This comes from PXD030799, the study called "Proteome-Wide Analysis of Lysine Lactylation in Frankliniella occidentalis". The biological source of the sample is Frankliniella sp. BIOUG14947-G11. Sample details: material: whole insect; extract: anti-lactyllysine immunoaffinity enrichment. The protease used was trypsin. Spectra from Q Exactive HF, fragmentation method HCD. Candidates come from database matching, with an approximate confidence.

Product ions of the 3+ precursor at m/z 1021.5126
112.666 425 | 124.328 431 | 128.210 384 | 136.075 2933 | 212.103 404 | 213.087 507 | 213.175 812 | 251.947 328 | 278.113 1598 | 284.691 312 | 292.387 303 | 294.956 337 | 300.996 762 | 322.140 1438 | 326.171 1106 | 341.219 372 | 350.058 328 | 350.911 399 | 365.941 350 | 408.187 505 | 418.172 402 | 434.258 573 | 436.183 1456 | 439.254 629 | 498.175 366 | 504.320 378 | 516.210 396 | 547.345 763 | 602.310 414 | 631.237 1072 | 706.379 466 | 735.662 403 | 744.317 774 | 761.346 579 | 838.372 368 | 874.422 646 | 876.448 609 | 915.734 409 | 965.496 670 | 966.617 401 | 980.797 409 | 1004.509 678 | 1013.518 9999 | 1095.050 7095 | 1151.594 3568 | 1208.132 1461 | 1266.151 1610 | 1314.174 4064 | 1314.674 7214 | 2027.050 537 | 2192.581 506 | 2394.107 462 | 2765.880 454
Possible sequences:
1. TGYNPDLLYPNGAQFPARPAEQDISSIK - 0.90
Elemental formula: C137H208N36O44
Calculated mass: 3061.5145 Da
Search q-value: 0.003
Protein: Allergen Cr-PI-like (LOC113204018, A0A6J1S6G5)
Position in protein: 287-314
Neutral mass: 3061.516 Da
Interpreted peaks: 136.075 is Y immonium, 212.103 is internal NP, 213.087 is internal PD, 278.113 is internal YN, 322.140 is b3+, 326.171 is internal PDL, 408.187 is a4+, 418.172 is b4-H2O+, 434.258 is y4+, 436.183 is b4+, 439.254 is internal PDLL, 516.210 is b5-NH3+, 547.345 is y5+, 631.237 is b6-NH3+, 706.379 is y13++, 744.317 is b7-NH3+, 761.346 is b7+, 874.422 is b8+, 1004.509 is y19-H2O++, 1013.518 is y19++, 1095.050 is y20++, 1151.594 is y21++, 1208.132 is y22++, 1314.174 is y24++, 1314.674 is y24++ M+1